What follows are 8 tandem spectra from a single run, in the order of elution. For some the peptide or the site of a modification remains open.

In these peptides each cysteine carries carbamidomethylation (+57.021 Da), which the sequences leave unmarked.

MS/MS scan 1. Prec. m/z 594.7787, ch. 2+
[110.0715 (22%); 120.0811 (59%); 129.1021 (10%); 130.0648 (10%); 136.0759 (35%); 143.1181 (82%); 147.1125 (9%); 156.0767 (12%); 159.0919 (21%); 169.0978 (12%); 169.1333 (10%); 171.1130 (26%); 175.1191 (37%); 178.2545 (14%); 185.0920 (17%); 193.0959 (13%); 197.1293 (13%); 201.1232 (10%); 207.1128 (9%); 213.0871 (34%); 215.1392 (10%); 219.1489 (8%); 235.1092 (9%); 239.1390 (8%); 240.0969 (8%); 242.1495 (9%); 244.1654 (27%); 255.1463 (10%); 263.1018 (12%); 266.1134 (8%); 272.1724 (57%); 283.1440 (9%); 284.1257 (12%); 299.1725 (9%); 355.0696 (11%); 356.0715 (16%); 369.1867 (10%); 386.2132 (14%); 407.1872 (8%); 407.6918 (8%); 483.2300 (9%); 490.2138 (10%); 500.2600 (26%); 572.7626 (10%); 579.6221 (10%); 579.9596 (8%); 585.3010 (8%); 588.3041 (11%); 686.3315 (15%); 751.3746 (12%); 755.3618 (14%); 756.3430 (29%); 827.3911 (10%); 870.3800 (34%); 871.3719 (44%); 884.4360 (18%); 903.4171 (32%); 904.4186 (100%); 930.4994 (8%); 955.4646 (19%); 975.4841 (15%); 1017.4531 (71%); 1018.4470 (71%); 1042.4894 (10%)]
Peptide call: not identified
Neutral mass: 1187.543 Da

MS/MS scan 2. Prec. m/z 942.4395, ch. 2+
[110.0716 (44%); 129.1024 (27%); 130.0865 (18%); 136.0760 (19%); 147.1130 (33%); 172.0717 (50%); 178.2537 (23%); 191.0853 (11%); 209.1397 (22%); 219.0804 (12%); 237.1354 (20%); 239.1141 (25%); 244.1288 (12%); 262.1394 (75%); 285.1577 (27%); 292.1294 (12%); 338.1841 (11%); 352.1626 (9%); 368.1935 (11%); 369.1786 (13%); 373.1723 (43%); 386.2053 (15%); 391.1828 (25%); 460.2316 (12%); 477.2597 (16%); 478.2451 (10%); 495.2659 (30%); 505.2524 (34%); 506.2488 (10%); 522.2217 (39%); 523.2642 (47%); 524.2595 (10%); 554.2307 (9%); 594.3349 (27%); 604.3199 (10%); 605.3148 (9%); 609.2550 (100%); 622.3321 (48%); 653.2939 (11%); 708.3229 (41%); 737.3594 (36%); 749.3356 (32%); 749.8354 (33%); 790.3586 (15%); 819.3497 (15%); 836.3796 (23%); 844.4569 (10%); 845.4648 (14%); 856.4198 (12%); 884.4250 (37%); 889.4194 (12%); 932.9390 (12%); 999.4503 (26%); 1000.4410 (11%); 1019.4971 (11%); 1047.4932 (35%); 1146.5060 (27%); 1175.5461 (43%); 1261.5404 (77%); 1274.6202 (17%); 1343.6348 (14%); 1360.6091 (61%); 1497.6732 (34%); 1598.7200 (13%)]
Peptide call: GNLTHVDFYQVSMEDK with an M+1 precursor
Chance of being right: 99%
Modified residues: none
Matched intensity: 89%
Neutral mass: 1882.864 Da (M+1 peak)
Order taken from the database: G1-N2
Peak identities:
[110.0716 (44%) immonium H; 129.1024 (27%) y1-H2O+; 130.0865 (18%) y1-NH3+; 136.0760 (19%) immonium Y; 147.1130 (33%) y1+; 172.0717 (50%) b2+; 178.2537 (23%) none; 191.0853 (11%) int. SM-CO; 209.1397 (22%) int. HV-CO; 219.0804 (12%) int. SM; 237.1354 (20%) int. HV; 239.1141 (25%) int. TH; 244.1288 (12%) y2-H2O+; 262.1394 (75%) y2+; 285.1577 (27%) b3+; 292.1294 (12%) int. YQ; 338.1841 (11%) int. THV; 352.1626 (9%) int. HVD; 368.1935 (11%) b4-H2O+; 369.1786 (13%) b4-NH3+; 373.1723 (43%) y3-H2O+; 386.2053 (15%) b4+; 391.1828 (25%) y3+; 460.2316 (12%) none; 477.2597 (16%) none; 478.2451 (10%) none; 495.2659 (30%) a5+; 505.2524 (34%) b5-H2O+; 506.2488 (10%) none; 522.2217 (39%) y4+; 523.2642 (47%) b5+; 524.2595 (10%) none; 554.2307 (9%) none; 594.3349 (27%) a6+; 604.3199 (10%) b6-H2O+; 605.3148 (9%) b6-NH3+; 609.2550 (100%) y5+; 622.3321 (48%) b6+; 653.2939 (11%) none; 708.3229 (41%) y6+; 737.3594 (36%) b7+; 749.3356 (32%) y12++; 749.8354 (33%) y12++ isotope; 790.3586 (15%) none; 819.3497 (15%) y7-NH3+; 836.3796 (23%) y7+; 844.4569 (10%) none; 845.4648 (14%) none; 856.4198 (12%) none; 884.4250 (37%) b8+; 889.4194 (12%) none; 932.9390 (12%) precursor-H2O++; 999.4503 (26%) y8+; 1000.4410 (11%) none; 1019.4971 (11%) a9+; 1047.4932 (35%) b9+; 1146.5060 (27%) y9+; 1175.5461 (43%) b10+; 1261.5404 (77%) y10+; 1274.6202 (17%) b11+; 1343.6348 (14%) b12-H2O+; 1360.6091 (61%) y11+; 1497.6732 (34%) y12+; 1598.7200 (13%) y13+]

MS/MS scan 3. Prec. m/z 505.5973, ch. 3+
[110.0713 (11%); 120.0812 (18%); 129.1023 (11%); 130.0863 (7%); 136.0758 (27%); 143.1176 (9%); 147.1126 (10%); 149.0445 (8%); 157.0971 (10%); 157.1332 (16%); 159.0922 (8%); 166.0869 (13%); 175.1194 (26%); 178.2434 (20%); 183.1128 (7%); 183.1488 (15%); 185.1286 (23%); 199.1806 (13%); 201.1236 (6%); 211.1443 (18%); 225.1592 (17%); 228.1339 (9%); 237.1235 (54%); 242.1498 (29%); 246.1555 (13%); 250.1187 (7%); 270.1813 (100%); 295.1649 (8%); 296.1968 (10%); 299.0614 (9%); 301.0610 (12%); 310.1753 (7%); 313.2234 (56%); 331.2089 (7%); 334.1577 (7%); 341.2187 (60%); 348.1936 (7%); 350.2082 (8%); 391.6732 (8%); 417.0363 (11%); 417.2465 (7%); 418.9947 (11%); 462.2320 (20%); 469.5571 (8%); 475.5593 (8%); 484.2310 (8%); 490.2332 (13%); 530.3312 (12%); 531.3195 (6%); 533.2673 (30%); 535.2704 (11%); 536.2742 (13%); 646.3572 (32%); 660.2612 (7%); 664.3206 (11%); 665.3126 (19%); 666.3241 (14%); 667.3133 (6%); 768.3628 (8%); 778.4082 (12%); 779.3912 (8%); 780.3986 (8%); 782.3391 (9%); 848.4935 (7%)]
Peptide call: IAYYQEVLASEAR with an M+2 precursor
Chance of being right: 99%
Modified residues: none
Matched intensity: 20%
Neutral mass: 1513.770 Da (M+2 peak)
Order taken from the database: I1-A2, Y4-E6, S10-E11
Peak identities:
[110.0713 (11%) none; 120.0812 (18%) none; 129.1023 (11%) none; 130.0863 (7%) none; 136.0758 (27%) immonium Y; 143.1176 (9%) none; 147.1126 (10%) none; 149.0445 (8%) none; 157.0971 (10%) none; 157.1332 (16%) a2+; 159.0922 (8%) none; 166.0869 (13%) none; 175.1194 (26%) y1+; 178.2434 (20%) none; 183.1128 (7%) none; 183.1488 (15%) none; 185.1286 (23%) b2+; 199.1806 (13%) none; 201.1236 (6%) none; 211.1443 (18%) none; 225.1592 (17%) none; 228.1339 (9%) none; 237.1235 (54%) none; 242.1498 (29%) none; 246.1555 (13%) y2+; 250.1187 (7%) none; 270.1813 (100%) none; 295.1649 (8%) none; 296.1968 (10%) none; 299.0614 (9%) none; 301.0610 (12%) none; 310.1753 (7%) none; 313.2234 (56%) none; 331.2089 (7%) none; 334.1577 (7%) none; 341.2187 (60%) none; 348.1936 (7%) b3+; 350.2082 (8%) none; 391.6732 (8%) none; 417.0363 (11%) none; 417.2465 (7%) none; 418.9947 (11%) none; 462.2320 (20%) y4+; 469.5571 (8%) none; 475.5593 (8%) none; 484.2310 (8%) none; 490.2332 (13%) none; 530.3312 (12%) none; 531.3195 (6%) none; 533.2673 (30%) y5+; 535.2704 (11%) none; 536.2742 (13%) none; 646.3572 (32%) y6+; 660.2612 (7%) none; 664.3206 (11%) none; 665.3126 (19%) none; 666.3241 (14%) none; 667.3133 (6%) none; 768.3628 (8%) b6+; 778.4082 (12%) none; 779.3912 (8%) none; 780.3986 (8%) none; 782.3391 (9%) none; 848.4935 (7%) none]

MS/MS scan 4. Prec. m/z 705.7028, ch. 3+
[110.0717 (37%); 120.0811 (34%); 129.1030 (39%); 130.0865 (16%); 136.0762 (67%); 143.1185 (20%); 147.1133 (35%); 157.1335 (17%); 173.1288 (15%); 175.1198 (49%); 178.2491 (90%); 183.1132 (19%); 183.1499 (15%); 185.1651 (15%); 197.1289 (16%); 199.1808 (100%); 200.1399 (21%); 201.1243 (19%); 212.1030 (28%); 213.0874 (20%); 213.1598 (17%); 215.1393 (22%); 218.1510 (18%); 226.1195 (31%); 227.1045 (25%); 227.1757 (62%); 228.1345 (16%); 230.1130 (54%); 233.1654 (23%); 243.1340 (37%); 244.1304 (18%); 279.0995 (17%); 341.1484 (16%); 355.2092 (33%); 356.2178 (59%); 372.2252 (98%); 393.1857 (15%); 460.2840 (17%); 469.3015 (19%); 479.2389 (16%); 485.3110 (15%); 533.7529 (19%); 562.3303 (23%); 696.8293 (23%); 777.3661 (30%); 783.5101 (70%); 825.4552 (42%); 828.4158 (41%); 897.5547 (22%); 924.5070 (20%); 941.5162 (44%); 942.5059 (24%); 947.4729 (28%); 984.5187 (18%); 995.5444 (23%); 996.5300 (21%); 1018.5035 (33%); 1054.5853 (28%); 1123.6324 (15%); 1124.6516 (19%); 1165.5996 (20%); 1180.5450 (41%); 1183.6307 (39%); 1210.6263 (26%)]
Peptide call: QVIQ(+0.98)AAKDEIAGLSDDEIAK
Chance of being right: 40%
Alternative assignments: QVIQAAKDEIAGLSDDEIAK with an M+1 precursor [35%]; Q(+0.98)VIQAAKDEIAGLSDDEIAK [5%]
From protein: SLH domain-containing protein (Moth_0188, Q2RM16)
Neutral mass: 2114.087 Da
Peak identities under the best match:
[110.0717 (37%) none; 120.0811 (34%) none; 129.1030 (39%) y1-H2O+; 130.0865 (16%) y1-NH3+; 136.0762 (67%) none; 143.1185 (20%) none; 147.1133 (35%) y1+; 157.1335 (17%) none; 173.1288 (15%) none; 175.1198 (49%) none; 178.2491 (90%) none; 183.1132 (19%) none; 183.1499 (15%) none; 185.1651 (15%) none; 197.1289 (16%) none; 199.1808 (100%) none; 200.1399 (21%) a2+; 201.1243 (19%) y2-NH3+; 212.1030 (28%) none; 213.0874 (20%) none; 213.1598 (17%) none; 215.1393 (22%) none; 218.1510 (18%) y2+; 226.1195 (31%) none; 227.1045 (25%) none; 227.1757 (62%) none; 228.1345 (16%) b2+; 230.1130 (54%) none; 233.1654 (23%) none; 243.1340 (37%) none; 244.1304 (18%) none; 279.0995 (17%) none; 341.1484 (16%) none; 355.2092 (33%) none; 356.2178 (59%) none; 372.2252 (98%) none; 393.1857 (15%) none; 460.2840 (17%) y4+; 469.3015 (19%) none; 479.2389 (16%) none; 485.3110 (15%) none; 533.7529 (19%) none; 562.3303 (23%) none; 696.8293 (23%) none; 777.3661 (30%) y7+; 783.5101 (70%) none; 825.4552 (42%) none; 828.4158 (41%) b16++; 897.5547 (22%) none; 924.5070 (20%) none; 941.5162 (44%) none; 942.5059 (24%) none; 947.4729 (28%) y9+; 984.5187 (18%) b9+; 995.5444 (23%) none; 996.5300 (21%) none; 1018.5035 (33%) y10+; 1054.5853 (28%) none; 1123.6324 (15%) none; 1124.6516 (19%) none; 1165.5996 (20%) none; 1180.5450 (41%) none; 1183.6307 (39%) none; 1210.6263 (26%) none]

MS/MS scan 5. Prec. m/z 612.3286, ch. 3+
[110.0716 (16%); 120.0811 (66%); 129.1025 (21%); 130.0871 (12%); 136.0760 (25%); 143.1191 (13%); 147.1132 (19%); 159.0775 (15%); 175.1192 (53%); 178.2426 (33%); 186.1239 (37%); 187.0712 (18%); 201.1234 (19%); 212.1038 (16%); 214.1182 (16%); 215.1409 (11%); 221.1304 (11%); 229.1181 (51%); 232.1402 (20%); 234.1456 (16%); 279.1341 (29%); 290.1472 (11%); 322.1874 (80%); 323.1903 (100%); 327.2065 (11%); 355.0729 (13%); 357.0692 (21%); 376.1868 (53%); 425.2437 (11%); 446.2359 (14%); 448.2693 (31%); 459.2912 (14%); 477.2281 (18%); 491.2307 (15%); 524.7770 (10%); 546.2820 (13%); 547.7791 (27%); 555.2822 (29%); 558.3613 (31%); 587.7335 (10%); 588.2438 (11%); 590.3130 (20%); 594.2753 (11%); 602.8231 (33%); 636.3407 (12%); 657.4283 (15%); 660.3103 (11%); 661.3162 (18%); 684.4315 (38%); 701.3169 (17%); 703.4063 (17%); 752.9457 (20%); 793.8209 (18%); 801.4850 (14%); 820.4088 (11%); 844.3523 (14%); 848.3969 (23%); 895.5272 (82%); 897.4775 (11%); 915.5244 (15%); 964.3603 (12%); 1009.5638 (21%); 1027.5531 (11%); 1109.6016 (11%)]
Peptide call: FSNASGILENGSVVAAVAK with an M+1 precursor
Chance of being right: 85%
Modified residues: none
Matched intensity: 16%
From protein: Copper amine oxidase-like protein (Moth_2343, Q2RG10)
Neutral mass: 1833.964 Da (M+1 peak)
Order taken from the database: F1-E9, G11-S12, A15-A18
Peak identities:
[110.0716 (16%) none; 120.0811 (66%) immonium F; 129.1025 (21%) y1-H2O+; 130.0871 (12%) y1-NH3+; 136.0760 (25%) none; 143.1191 (13%) none; 147.1132 (19%) y1+; 159.0775 (15%) none; 175.1192 (53%) none; 178.2426 (33%) none; 186.1239 (37%) none; 187.0712 (18%) none; 201.1234 (19%) y2-NH3+; 212.1038 (16%) none; 214.1182 (16%) none; 215.1409 (11%) none; 221.1304 (11%) none; 229.1181 (51%) none; 232.1402 (20%) none; 234.1456 (16%) none; 279.1341 (29%) none; 290.1472 (11%) none; 322.1874 (80%) none; 323.1903 (100%) none; 327.2065 (11%) none; 355.0729 (13%) none; 357.0692 (21%) none; 376.1868 (53%) none; 425.2437 (11%) none; 446.2359 (14%) none; 448.2693 (31%) none; 459.2912 (14%) y5+; 477.2281 (18%) none; 491.2307 (15%) none; 524.7770 (10%) none; 546.2820 (13%) none; 547.7791 (27%) none; 555.2822 (29%) none; 558.3613 (31%) y6+; 587.7335 (10%) none; 588.2438 (11%) none; 590.3130 (20%) none; 594.2753 (11%) none; 602.8231 (33%) none; 636.3407 (12%) none; 657.4283 (15%) y7+; 660.3103 (11%) none; 661.3162 (18%) none; 684.4315 (38%) none; 701.3169 (17%) none; 703.4063 (17%) none; 752.9457 (20%) none; 793.8209 (18%) none; 801.4850 (14%) y9+; 820.4088 (11%) none; 844.3523 (14%) none; 848.3969 (23%) none; 895.5272 (82%) none; 897.4775 (11%) none; 915.5244 (15%) y10+; 964.3603 (12%) none; 1009.5638 (21%) none; 1027.5531 (11%) y11-NH3+; 1109.6016 (11%) none]

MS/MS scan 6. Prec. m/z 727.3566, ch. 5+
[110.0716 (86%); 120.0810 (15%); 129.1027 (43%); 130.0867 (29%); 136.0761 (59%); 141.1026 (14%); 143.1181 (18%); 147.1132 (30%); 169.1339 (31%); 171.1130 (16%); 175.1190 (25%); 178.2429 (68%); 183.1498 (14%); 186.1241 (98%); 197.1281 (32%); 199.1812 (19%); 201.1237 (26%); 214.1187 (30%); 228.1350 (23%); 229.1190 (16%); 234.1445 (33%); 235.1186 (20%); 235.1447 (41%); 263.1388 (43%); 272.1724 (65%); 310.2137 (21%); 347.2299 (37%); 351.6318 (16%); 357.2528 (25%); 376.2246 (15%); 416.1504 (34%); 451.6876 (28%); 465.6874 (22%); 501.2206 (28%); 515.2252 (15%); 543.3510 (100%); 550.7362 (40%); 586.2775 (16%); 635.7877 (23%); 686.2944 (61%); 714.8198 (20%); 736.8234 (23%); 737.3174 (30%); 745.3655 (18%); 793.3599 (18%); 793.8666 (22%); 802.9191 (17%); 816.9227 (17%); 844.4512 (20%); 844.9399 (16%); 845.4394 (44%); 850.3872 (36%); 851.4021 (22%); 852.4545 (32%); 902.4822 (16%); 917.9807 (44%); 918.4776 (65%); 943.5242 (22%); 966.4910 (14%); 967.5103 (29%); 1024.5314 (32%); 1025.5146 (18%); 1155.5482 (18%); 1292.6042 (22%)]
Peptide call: NVTDPHEVVAVGDTINVMVLRPENEEGHPVLSK, carrying a calcium ion in place of two protons (+37.947 Da) at an undetermined site
Chance of being right: 90%
Neutral mass: 3631.747 Da
Peak identities:
[110.0716 (86%) immonium H; 120.0810 (15%) none; 129.1027 (43%) y1-H2O+; 130.0867 (29%) y1-NH3+; 136.0761 (59%) none; 141.1026 (14%) none; 143.1181 (18%) int. VA-CO; 147.1132 (30%) y1+; 169.1339 (31%) int. PV-CO; 171.1130 (16%) int. VA; 175.1190 (25%) none; 178.2429 (68%) none; 183.1498 (14%) none; 186.1241 (98%) a2+; 197.1281 (32%) int. PV; 199.1812 (19%) none; 201.1237 (26%) int. VT; 214.1187 (30%) b2+; 228.1350 (23%) int. IN; 229.1190 (16%) int. EV; 234.1445 (33%) y2+; 235.1186 (20%) int. PH; 235.1447 (41%) none; 263.1388 (43%) none; 272.1724 (65%) none; 310.2137 (21%) int. PVL; 347.2299 (37%) y3+; 351.6318 (16%) b6++; 357.2528 (25%) none; 376.2246 (15%) none; 416.1504 (34%) b7++; 451.6876 (28%) none; 465.6874 (22%) b8++; 501.2206 (28%) none; 515.2252 (15%) b9++; 543.3510 (100%) y5+; 550.7362 (40%) b10++; 586.2775 (16%) none; 635.7877 (23%) none; 686.2944 (61%) b13++; 714.8198 (20%) none; 736.8234 (23%) b14++; 737.3174 (30%) none; 745.3655 (18%) none; 793.3599 (18%) b15++; 793.8666 (22%) b15++ isotope; 802.9191 (17%) y14++; 816.9227 (17%) none; 844.4512 (20%) none; 844.9399 (16%) none; 845.4394 (44%) none; 850.3872 (36%) b16++; 851.4021 (22%) none; 852.4545 (32%) y15++; 902.4822 (16%) none; 917.9807 (44%) y16++; 918.4776 (65%) y16++ isotope; 943.5242 (22%) none; 966.4910 (14%) none; 967.5103 (29%) y17++; 1024.5314 (32%) y18++; 1025.5146 (18%) none; 1155.5482 (18%) none; 1292.6042 (22%) none]

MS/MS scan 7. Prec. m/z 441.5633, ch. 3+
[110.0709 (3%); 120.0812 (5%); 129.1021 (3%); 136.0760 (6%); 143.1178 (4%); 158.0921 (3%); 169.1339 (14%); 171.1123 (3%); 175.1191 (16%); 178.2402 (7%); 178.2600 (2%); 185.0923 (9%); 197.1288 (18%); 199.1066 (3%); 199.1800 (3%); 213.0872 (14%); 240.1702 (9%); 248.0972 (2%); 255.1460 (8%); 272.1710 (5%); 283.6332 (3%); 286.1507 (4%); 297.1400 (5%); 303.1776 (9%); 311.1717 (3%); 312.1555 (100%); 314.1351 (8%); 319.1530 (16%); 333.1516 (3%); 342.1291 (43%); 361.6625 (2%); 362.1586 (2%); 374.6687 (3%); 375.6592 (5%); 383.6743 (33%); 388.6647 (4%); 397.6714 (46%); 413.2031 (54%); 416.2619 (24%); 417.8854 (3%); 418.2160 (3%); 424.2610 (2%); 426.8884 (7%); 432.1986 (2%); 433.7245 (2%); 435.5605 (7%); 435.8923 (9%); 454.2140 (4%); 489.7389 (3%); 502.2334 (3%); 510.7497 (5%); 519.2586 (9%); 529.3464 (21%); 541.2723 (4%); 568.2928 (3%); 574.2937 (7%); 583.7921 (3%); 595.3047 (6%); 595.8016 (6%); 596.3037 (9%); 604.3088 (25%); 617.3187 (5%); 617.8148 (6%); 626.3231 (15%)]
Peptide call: AGINTVAELLQR and a calcium ion in place of two protons (+37.947 Da), position not fixed by the fragments
Chance of being right: 90%
Neutral mass: 1321.668 Da
Peak identities:
[110.0709 (3%) none; 120.0812 (5%) none; 129.1021 (3%) none; 136.0760 (6%) none; 143.1178 (4%) none; 158.0921 (3%) y1-NH3+; 169.1339 (14%) none; 171.1123 (3%) none; 175.1191 (16%) y1+; 178.2402 (7%) none; 178.2600 (2%) none; 185.0923 (9%) none; 197.1288 (18%) none; 199.1066 (3%) none; 199.1800 (3%) none; 213.0872 (14%) none; 240.1702 (9%) none; 248.0972 (2%) none; 255.1460 (8%) none; 272.1710 (5%) none; 283.6332 (3%) none; 286.1507 (4%) y2-NH3+; 297.1400 (5%) none; 303.1776 (9%) y2+; 311.1717 (3%) none; 312.1555 (100%) none; 314.1351 (8%) none; 319.1530 (16%) none; 333.1516 (3%) none; 342.1291 (43%) none; 361.6625 (2%) none; 362.1586 (2%) none; 374.6687 (3%) none; 375.6592 (5%) none; 383.6743 (33%) none; 388.6647 (4%) none; 397.6714 (46%) none; 413.2031 (54%) none; 416.2619 (24%) y3+; 417.8854 (3%) y11+++; 418.2160 (3%) y11+++ isotope; 424.2610 (2%) none; 426.8884 (7%) none; 432.1986 (2%) none; 433.7245 (2%) y7++; 435.5605 (7%) precursor-H2O+++; 435.8923 (9%) precursor-NH3+++; 454.2140 (4%) none; 489.7389 (3%) none; 502.2334 (3%) none; 510.7497 (5%) none; 519.2586 (9%) none; 529.3464 (21%) y4+; 541.2723 (4%) y9++; 568.2928 (3%) none; 574.2937 (7%) none; 583.7921 (3%) none; 595.3047 (6%) none; 595.8016 (6%) none; 596.3037 (9%) none; 604.3088 (25%) none; 617.3187 (5%) y11-H2O++; 617.8148 (6%) y11-NH3++; 626.3231 (15%) y11++]

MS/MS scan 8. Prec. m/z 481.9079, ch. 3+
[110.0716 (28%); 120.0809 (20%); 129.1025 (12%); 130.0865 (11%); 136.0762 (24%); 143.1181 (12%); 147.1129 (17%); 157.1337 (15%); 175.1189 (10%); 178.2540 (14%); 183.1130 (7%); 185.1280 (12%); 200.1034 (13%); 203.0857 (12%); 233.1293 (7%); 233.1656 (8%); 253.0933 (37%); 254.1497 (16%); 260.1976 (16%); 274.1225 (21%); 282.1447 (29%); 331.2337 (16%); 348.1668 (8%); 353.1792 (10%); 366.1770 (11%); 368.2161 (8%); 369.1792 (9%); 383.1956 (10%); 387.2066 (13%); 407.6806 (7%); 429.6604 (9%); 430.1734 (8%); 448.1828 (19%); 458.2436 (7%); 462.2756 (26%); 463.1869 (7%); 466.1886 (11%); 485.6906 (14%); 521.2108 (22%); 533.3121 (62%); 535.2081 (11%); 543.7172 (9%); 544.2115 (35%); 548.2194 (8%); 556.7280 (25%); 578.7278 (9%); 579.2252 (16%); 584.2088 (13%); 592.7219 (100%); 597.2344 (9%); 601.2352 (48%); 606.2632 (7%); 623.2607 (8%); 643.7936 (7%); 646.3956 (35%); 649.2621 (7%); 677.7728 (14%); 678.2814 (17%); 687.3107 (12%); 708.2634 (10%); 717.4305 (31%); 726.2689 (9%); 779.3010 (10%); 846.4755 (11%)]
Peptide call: TGSYGMEALAMAIK with an M+1 precursor
Chance of being right: 99%
Modified residues: none
Matched intensity: 34%
Neutral mass: 1442.702 Da (M+1 peak)
Order taken from the database: T1-G5
Peak identities:
[110.0716 (28%) none; 120.0809 (20%) none; 129.1025 (12%) y1-H2O+; 130.0865 (11%) y1-NH3+; 136.0762 (24%) immonium Y; 143.1181 (12%) none; 147.1129 (17%) y1+; 157.1337 (15%) none; 175.1189 (10%) none; 178.2540 (14%) none; 183.1130 (7%) none; 185.1280 (12%) none; 200.1034 (13%) none; 203.0857 (12%) none; 233.1293 (7%) none; 233.1656 (8%) none; 253.0933 (37%) none; 254.1497 (16%) none; 260.1976 (16%) y2+; 274.1225 (21%) int. AMA; 282.1447 (29%) none; 331.2337 (16%) y3+; 348.1668 (8%) none; 353.1792 (10%) none; 366.1770 (11%) none; 368.2161 (8%) none; 369.1792 (9%) none; 383.1956 (10%) none; 387.2066 (13%) int. ALAM; 407.6806 (7%) none; 429.6604 (9%) none; 430.1734 (8%) none; 448.1828 (19%) b5-H2O+; 458.2436 (7%) none; 462.2756 (26%) y4+; 463.1869 (7%) none; 466.1886 (11%) b5+; 485.6906 (14%) none; 521.2108 (22%) none; 533.3121 (62%) y5+; 535.2081 (11%) none; 543.7172 (9%) none; 544.2115 (35%) none; 548.2194 (8%) none; 556.7280 (25%) none; 578.7278 (9%) none; 579.2252 (16%) b6-H2O+; 584.2088 (13%) none; 592.7219 (100%) none; 597.2344 (9%) b6+; 601.2352 (48%) none; 606.2632 (7%) none; 623.2607 (8%) none; 643.7936 (7%) none; 646.3956 (35%) y6+; 649.2621 (7%) none; 677.7728 (14%) none; 678.2814 (17%) none; 687.3107 (12%) none; 708.2634 (10%) b7-H2O+; 717.4305 (31%) y7+; 726.2689 (9%) none; 779.3010 (10%) b8-H2O+; 846.4755 (11%) y8+]

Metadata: Sample organism: Moorella thermoacetica ATCC 39073. Proteins extracted with 1% SDS and 8 M urea, sonicated, trypsin digested, C18 spin column cleanup; EASY-nano-LC 1200 coupled to Orbitrap Fusion Lumos, DDA, label-free. The sample: strain: ATCC 39073. Proteins were cut into peptides with trypsin. The mass spectrometer used was Orbitrap Fusion Lumos, with HCD as the fragmentation method.